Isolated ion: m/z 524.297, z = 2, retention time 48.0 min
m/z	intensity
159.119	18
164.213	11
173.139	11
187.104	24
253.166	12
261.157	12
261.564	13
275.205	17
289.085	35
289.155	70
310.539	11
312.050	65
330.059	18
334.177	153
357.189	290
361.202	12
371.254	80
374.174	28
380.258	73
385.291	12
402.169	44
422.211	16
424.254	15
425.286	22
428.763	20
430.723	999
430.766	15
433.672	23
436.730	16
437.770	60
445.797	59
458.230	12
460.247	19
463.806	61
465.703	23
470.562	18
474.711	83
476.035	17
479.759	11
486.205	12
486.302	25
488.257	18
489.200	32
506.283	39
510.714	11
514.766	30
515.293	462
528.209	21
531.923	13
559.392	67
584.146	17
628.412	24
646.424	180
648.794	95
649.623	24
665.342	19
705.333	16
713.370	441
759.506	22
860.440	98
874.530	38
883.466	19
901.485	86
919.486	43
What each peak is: 275.205: y2 | 289.085: b2 | 371.254: y7-H2O++ | 374.174: a3 | 380.258: y7++ | 385.291: y3-H2O | 402.169: b3 | 428.763: y8-H2O++ | 437.770: y8++ | 489.200: b4 | 515.293: p-H2O++ | 528.209: b5-H2O | 559.392: y5 | 628.412: y6-H2O | 646.424: y6 | 759.506: y7 | 874.530: y8 | 883.466: b8-H2O | 901.485: b8
Peptide candidates:
1) [Acetyl]-MDLSGVKKK: 0.99
Modifications: acetylation on the N-terminus | Molecular formula: C45H82N12O14S | Backbone bonds with an ion: 6 of 8 | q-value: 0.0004 | Protein: RNA-binding protein with serine-rich domain 1 (RNPS1, Q15287) | Protein positions: 1-9 | Measured neutral mass: 1046.579 Da | Residues the ladder does not order: G5-K7

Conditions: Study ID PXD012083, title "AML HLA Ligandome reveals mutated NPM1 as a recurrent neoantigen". The sample was obtained from Homo sapiens. Recorded for this sample: material: peripheral blood mononuclear cells; clinical group: acute myeloid leukemia; extract: HLA-bound peptides (immunoprecipitation). Take into account that no protease digestion was applied to these peptides. Fragmentation technique: CID.